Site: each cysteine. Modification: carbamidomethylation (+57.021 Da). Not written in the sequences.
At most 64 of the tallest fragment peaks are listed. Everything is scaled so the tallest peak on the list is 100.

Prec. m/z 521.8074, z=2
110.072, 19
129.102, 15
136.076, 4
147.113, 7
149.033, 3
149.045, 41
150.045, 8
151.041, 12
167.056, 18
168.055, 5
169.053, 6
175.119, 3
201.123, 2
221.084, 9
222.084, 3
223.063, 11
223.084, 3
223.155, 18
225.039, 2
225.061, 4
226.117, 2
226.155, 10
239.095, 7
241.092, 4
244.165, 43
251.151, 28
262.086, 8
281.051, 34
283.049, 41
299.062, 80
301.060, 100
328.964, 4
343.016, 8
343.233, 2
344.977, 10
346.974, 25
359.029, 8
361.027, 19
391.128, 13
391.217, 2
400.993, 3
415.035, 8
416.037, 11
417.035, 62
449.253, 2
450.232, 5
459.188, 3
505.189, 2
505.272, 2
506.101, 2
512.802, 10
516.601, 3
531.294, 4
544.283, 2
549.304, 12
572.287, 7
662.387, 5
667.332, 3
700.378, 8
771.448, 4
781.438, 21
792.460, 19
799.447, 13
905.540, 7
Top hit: HLTGYKVPK
Confidence in the match: high, 99%
Molecular formula: C49H79N13O12 | Calculated mass: 1041.5971 Da | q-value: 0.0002 | Species: Vibrio cholerae | Neutral mass: 1041.600 Da | Order not fixed by the main ion series: T3-Y5
Assignments: imm H = 110.07 | y1-H2O = 129.10 | imm Y = 136.08 | y1 = 147.11 | a2 = 223.16 | y2-H2O = 226.16 | y2 = 244.17 | b2 = 251.15 | y3 = 343.23 | b7-H2O++ = 391.22 | internal TGYK = 450.23 | prec-H2O++ = 512.80 | b5 = 572.29 | b6 = 700.38 | a7 = 771.45 | b7-H2O = 781.44 | y7 = 792.46 | b7 = 799.45 | y8 = 905.54

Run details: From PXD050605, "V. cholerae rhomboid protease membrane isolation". Sampled organism(s): Vibrio cholerae O1 biovar El Tor str. N16961. The sample: strain: N16961; material: membrane fraction; fraction: gel band 10. Proteins were digested with trypsin. Data acquired on Orbitrap Fusion Lumos.